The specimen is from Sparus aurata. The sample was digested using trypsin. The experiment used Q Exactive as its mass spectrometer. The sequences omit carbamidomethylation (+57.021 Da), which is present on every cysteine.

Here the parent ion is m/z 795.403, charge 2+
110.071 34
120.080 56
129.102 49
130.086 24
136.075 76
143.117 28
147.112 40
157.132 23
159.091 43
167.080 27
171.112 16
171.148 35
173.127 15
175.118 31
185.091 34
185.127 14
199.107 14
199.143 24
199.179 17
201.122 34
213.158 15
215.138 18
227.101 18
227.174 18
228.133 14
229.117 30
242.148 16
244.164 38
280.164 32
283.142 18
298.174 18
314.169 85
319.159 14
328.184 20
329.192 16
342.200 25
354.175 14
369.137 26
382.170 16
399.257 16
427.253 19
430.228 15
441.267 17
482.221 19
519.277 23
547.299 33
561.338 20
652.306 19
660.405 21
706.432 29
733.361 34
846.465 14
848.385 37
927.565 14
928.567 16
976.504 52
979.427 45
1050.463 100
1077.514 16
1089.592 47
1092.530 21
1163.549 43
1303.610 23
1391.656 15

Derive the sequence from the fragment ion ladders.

Precursor at m/z 795.403 and 2+, hence neutral mass 1588.791 Da.

y series, reading in from the C-terminus, initial value water plus a proton (19.018):
y1 175.118: +156.100 = R
y? 547.299: +372.181 = a gap, left open
y? 733.361: +186.062 = perhaps W, or A + D, or E + G (order unknown)
y? 848.385: +115.024 = D
y? 979.427: +131.042 = M
y? 1050.463: +71.036 = A
y? 1163.549: +113.086 = L/I
y? 1391.656: +228.107 = perhaps D + L/I, or E + V, or M + P (order unknown)
Whole peptide (MH+) minus the last y ion: 198.14 = tentatively V + V

Beginning at a proton (1.007), read the b ions from the N-terminus:
b2 199.143: +198.136 = tentatively V + V
b3 314.169: +115.026 = D
b4 427.253: +113.084 = L/I

That gives <198.136>DLLAMD<186.062><372.181>R; these steps do not settle the rest. Read L as L or I.

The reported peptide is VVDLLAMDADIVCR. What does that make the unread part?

198.136 Da is VV, whose residues add up to 198.137.
186.062 Da is AD, whose residues add up to 186.064.
372.181 Da is IVC(cam), whose residues add up to 372.183.
Its calculated mass is 1588.795 Da, and the precursor gives 1588.791.

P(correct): 0.99
Matched peaks: 171.148 (a(2)) | 175.118 (y(1)) | 199.143 (b(2)) | 314.169 (b(3)) | 328.184 (internal-VDL) | 342.200 (internal-DLL) | 399.257 (a(4)) | 427.253 (b(4)) | 441.267 (internal-VDLL) | 547.299 (y(4)) | 733.361 (y(6)) | 848.385 (y(7)) | 979.427 (y(8)) | 1050.463 (y(9)) | 1163.549 (y(10)) | 1391.656 (y(12))